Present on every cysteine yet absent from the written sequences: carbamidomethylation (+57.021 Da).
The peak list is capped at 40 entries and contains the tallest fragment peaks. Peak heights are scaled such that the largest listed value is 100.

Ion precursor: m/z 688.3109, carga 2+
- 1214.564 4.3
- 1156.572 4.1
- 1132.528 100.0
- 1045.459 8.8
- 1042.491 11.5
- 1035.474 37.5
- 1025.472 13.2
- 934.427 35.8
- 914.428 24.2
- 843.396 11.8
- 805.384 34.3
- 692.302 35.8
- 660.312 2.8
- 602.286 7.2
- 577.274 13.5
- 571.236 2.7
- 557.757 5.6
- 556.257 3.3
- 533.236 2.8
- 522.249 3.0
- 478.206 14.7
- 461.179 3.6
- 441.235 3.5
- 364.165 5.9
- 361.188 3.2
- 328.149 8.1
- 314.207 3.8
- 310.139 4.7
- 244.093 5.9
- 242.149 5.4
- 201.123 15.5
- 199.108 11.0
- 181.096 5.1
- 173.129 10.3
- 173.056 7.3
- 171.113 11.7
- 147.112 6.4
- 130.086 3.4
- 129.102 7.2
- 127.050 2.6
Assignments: 147.112 is y1 +K, 364.165 is y3 +GC, 478.206 is y4 +N, 577.274 is y5 +V, 692.302 is y6 +D, 805.384 is y7 +I, 934.427 is y8 +E, 1035.474 is y9 +T, 1132.528 is y10 +P, 602.286 is y11(2+) +A, 173.056 is b2 +GD, 244.093 is b3 +A, 571.236 is b6 +PTE, 129.102 is y1-18, 130.086 is y1-17, 461.179 is y4-17, 557.757 is y10-18(2+), 171.113 is int PT-28, 181.096 is int PT-18, 199.108 is int PT, 310.139 is int PTE-18, 328.149 is int PTE, 441.235 is int PTEI, 556.257 is int PTEID
First choice: GDAPTEIDVNGCK
Match confidence: 0.99
PTMs: only the fixed ones
Molecular formula: C55H90N16O23S
Precursor error: -0.9 ppm
Explained intensity: 75%
Bond coverage: 10 of 12
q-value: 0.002
Protein: Conserved repeat domain protein (Fjoh_3952, A5FCV7)
Taxon: Flavobacterium johnsoniae
Measured neutral mass: 1374.607 Da
Order taken from the database: G1-D2, G11-C12

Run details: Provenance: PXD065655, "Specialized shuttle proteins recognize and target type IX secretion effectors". The specimen is from Flavobacterium johnsoniae. Recorded for this sample: strain: CJ1827 (streptomycin-resistant derivative of ATCC 17061); material: cell lysate; medium: Casitone Yeast Extract (CYE); extract: anti-GFP co-immunoprecipitation after DSSO cross-linking. Enzyme used for proteolysis: trypsin. The mass spectrometer used for acquisition was Q Exactive Plus. The software merged each recognised isotope cluster into one peak at charge 1.